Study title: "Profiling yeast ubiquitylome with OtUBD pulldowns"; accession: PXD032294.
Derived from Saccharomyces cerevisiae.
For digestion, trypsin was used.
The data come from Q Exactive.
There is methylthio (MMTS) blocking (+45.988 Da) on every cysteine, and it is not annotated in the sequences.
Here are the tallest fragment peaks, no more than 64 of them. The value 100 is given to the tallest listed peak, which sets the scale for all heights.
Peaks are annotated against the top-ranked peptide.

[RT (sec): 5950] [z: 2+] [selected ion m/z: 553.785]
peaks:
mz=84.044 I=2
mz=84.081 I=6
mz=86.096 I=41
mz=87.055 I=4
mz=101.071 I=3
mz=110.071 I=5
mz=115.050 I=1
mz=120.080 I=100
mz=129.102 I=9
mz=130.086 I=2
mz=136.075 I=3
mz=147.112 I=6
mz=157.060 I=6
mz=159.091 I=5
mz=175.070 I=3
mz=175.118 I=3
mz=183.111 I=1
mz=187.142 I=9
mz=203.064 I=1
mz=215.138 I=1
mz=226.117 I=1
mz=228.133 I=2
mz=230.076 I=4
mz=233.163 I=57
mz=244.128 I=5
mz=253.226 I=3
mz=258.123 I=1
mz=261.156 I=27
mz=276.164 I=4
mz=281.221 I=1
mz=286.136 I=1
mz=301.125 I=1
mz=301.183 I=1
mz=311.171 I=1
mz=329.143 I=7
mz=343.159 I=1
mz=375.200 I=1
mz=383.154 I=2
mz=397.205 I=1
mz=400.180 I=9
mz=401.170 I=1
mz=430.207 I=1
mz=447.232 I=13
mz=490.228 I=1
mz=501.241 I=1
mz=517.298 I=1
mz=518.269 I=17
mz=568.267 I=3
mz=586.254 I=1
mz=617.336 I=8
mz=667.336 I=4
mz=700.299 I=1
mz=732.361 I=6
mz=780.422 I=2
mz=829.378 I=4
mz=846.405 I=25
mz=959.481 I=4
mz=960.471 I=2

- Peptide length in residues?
  9 residues.

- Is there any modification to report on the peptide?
  No.

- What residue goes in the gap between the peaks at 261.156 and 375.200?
  Peak-to-peak difference 114.044; matches asparagine (N), residue mass 114.043.

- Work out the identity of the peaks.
  y1 +K = 147.112, y3 +WN = 447.232, y4 +A = 518.269, y5 +V = 617.336, y6 +D = 732.361, y8 +LN = 959.481, b2 +FL = 261.156, b3 +N = 375.200, b4 +D = 490.228, b7 +VAW = 846.405, y1-18 = 129.102, y1-17 = 130.086, y2-17 = 244.128, y3-17 = 430.207, y4-17 = 501.241, b7-17 = 829.378, a2 = 233.163, int(LN) = 228.133, int(ND) = 230.076, int(AW) = 258.123, int(DVA) = 286.136, int(WN) = 301.125, int(NDV) = 329.143, int(LND) = 343.159, int(NDVA) = 400.180, immonium K-17 = 84.081, immonium L/I = 86.096, immonium N = 87.055, immonium F = 120.080, immonium W = 159.091

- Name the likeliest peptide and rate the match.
  1. FLNDVAWNK [0.99]